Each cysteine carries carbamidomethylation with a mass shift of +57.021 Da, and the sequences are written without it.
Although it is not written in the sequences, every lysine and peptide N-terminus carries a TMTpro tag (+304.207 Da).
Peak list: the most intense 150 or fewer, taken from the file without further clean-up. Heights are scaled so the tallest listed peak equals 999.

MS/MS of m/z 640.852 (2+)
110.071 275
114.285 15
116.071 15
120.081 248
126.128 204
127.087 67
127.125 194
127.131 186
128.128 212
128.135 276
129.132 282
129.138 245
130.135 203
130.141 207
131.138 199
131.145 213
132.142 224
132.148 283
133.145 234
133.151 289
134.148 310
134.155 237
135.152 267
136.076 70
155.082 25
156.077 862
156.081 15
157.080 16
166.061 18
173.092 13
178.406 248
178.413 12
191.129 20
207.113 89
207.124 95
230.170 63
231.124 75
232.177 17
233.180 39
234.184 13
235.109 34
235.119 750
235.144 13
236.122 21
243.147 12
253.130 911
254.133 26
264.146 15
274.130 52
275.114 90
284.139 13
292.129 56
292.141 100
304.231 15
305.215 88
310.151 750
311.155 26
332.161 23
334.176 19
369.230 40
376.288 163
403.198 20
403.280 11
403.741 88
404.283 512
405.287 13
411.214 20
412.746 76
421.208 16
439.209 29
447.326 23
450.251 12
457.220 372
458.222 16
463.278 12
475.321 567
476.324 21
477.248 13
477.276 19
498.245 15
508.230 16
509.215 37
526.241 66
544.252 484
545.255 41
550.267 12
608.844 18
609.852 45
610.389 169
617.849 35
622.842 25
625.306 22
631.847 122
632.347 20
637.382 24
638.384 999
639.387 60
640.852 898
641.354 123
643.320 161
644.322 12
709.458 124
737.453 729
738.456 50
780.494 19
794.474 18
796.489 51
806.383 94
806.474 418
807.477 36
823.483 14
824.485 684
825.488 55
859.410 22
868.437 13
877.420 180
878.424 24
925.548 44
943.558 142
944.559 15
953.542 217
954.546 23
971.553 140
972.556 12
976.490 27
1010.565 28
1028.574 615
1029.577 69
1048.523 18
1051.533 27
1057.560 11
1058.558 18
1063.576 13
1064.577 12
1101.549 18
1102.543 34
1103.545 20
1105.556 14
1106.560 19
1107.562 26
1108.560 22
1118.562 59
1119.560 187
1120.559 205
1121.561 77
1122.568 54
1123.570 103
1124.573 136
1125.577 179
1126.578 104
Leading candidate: VAYVSFGPH
How sure: firm, 99%
Modified residues: only the fixed ones; Formula: C55[13C]7H90N12[15N]2O15; Theoretical neutral mass: 1279.6886 Da; Matched intensity: 86%; Protein: Large ribosomal subunit protein eL14 (RPL14, P50914); Location: 12-20; Neutral mass: 1279.689 Da
Peak assignments: 156.08: y1, 253.13: y2, 310.15: y3, 457.22: y4, 544.25: y5, 643.32: y6, 806.38: y7, 877.42: y8, 439.21: y8^2, 404.28: b1, 475.32: b2, 638.38: b3, 737.45: b4, 824.49: b5, 971.55: b6, 1028.57: b7, 235.12: y2-H2O, 292.14: y3-H2O, 526.24: y5-H2O, 625.31: y6-H2O, 859.41: y8-H2O, 806.47: b5-H2O, 953.54: b6-H2O, 1010.57: b7-H2O, 376.29: a1, 447.33: a2, 610.39: a3, 709.46: a4, 796.49: a5, 943.56: a6, 631.85: p-H2O^2, 640.85: p^2, 127.09: int(GP-CO), 155.08: int(GP), 207.11: int(AY-CO), 235.11: int(AY), 292.13: int(SFG), 334.18: int(AYV), 421.21: int(AYVS), 110.07: immonium H, 120.08: immonium F, 136.08: immonium Y, 305.22: whole tag, 126.13: reporter, 127.13: reporter, 127.13: reporter, 128.13: reporter, 128.14: reporter, 129.13: reporter, 129.14: reporter, 130.14: reporter, 130.14: reporter, 131.14: reporter, 131.15: reporter, 132.14: reporter, 132.15: reporter, 133.15: reporter, 133.15: reporter, 134.15: reporter, 134.16: reporter, 135.15: reporter, 157.08: y1 M+1, 236.12: y2-H2O M+1, 254.13: y2 M+1, 311.16: y3 M+1, 405.29: b1 M+1, 458.22: y4 M+1, 476.32: b2 M+1, 545.26: y5 M+1, 632.35: p-H2O^2 M+1, 639.39: b3 M+1, 641.35: p^2 M+1, 644.32: y6 M+1, 738.46: b4 M+1, 807.48: b5-H2O M+1, 825.49: b5 M+1, 878.42: y8 M+1, 944.56: a6 M+1, 954.55: b6-H2O M+1, 972.56: b6 M+1, 1029.58: b7 M+1

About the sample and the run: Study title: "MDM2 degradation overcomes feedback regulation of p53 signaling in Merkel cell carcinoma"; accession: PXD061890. Organism(s): Homo sapiens. Enzyme used for proteolysis: trypsin. The instrument was Orbitrap Fusion Lumos, and the fragmentation method was HCD.